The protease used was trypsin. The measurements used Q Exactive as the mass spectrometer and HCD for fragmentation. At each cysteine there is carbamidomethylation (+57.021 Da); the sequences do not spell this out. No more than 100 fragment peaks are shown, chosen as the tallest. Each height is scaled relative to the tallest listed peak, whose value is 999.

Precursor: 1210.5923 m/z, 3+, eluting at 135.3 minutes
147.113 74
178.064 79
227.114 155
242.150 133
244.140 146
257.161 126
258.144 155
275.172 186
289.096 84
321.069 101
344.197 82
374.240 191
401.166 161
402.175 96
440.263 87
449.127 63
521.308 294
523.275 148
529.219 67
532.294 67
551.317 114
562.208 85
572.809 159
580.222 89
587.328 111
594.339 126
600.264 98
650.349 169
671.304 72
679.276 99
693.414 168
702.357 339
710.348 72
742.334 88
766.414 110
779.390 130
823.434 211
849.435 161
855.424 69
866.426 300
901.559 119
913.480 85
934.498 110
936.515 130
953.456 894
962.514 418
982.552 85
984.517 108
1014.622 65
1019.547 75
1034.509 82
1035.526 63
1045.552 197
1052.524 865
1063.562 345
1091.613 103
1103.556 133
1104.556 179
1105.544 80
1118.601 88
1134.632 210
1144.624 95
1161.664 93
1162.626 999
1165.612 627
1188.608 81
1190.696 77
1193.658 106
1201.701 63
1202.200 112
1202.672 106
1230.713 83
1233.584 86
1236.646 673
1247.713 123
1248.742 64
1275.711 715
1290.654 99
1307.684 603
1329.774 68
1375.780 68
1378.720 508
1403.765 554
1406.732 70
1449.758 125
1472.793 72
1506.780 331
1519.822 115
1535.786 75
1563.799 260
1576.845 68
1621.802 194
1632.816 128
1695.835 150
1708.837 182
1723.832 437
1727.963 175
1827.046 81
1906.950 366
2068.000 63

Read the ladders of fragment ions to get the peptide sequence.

Precursor m/z = 1210.5923, charge = 3+, neutral mass = 3628.755 Da.

y ladder as read from the C-terminus, with water plus a proton (19.018) as the base:
y1 147.113: +128.095 = K
y2 275.172: +128.059 = Q
y3 374.240: +99.068 = V
y4 521.308: +147.068 = F
y5 650.349: +129.041 = E
y6 779.390: +129.041 = E
y7 866.426: +87.036 = S
y8 953.456: +87.030 = S
y9 1052.524: +99.068 = V
y10 1165.612: +113.088 = L/I
y11 1236.646: +71.034 = A
y12 1307.684: +71.038 = A
y13 1378.720: +71.036 = A
y14 1449.758: +71.038 = A
y15 1506.780: +57.022 = G
y16 1621.802: +115.022 = D
y17 1708.837: +87.035 = S
y19 1906.950: +198.113 = possibly P + T (order not shown)
Whole peptide (MH+) minus the last y ion: 1722.81 = a stretch of undetermined residues

b ions, from the N-terminus, starting at a proton (1.007):
b2 244.140: +243.133 = possibly D + K, or R + S (order not shown)
b4 440.263: +196.123 = possibly P + V (order not shown)
b5 587.328: +147.065 = F
b6 702.357: +115.029 = D
b8 962.514: +260.157 = possibly F + L/I (order not shown)
b9 1063.562: +101.048 = T
b10 1162.626: +99.064 = V
b11 1275.711: +113.085 = L/I
b12 1403.765: +128.054 = Q
b13 1563.799: +160.034 = C(+57.02)
b14 1723.832: +160.033 = C(+57.02)

These steps get as far as (243.133 Da)(196.123 Da)FD(260.157 Da)TVLQCC(198.113 Da)SDGAAAALVSSEEFVQK, leaving the gaps open. Read L as L or I.

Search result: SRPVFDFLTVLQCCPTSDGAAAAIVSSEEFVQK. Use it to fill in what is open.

243.133: SR, 243.133 by calculation
196.123: PV, 196.121 by calculation
260.157: FL, 260.152 by calculation
198.113: PT, 198.100 by calculation
Its calculated mass is 3628.754 Da, and the precursor gives 3628.755.

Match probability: 0.99
Fragment assignments: 147.11: y1 | 275.17: y2 | 374.24: y3 | 521.31: y4 | 650.35: y5 | 779.39: y6 | 866.43: y7 | 953.46: y8 | 1052.52: y9 | 1165.61: y10 | 1236.65: y11 | 1307.68: y12 | 1378.72: y13 | 1449.76: y14 | 1506.78: y15 | 1621.80: y16 | 1708.84: y17 | 1906.95: y19 | 244.14: b2 | 440.26: b4 | 587.33: b5 | 702.36: b6 | 962.51: b8 | 1063.56: b9 | 1162.63: b10 | 1275.71: b11 | 1403.77: b12 | 1563.80: b13 | 1723.83: b14 | 257.16: y2-H2O | 258.14: y2-NH3 | 1034.51: y9-H2O | 1290.65: y12-NH3 | 227.11: b2-NH3 | 1045.55: b9-H2O | 523.28: b9-H2O(2+) | 1144.62: b10-H2O | 572.81: b10-H2O(2+) | 1134.63: a10 | 1247.71: a11 | 1375.78: a12 | 1695.84: a14 | 242.15: internal LQ | 289.10: internal QC | 321.07: internal CC | 344.20: internal PVF | 401.17: internal PTSD | 449.13: internal QCC | 562.21: internal LQCC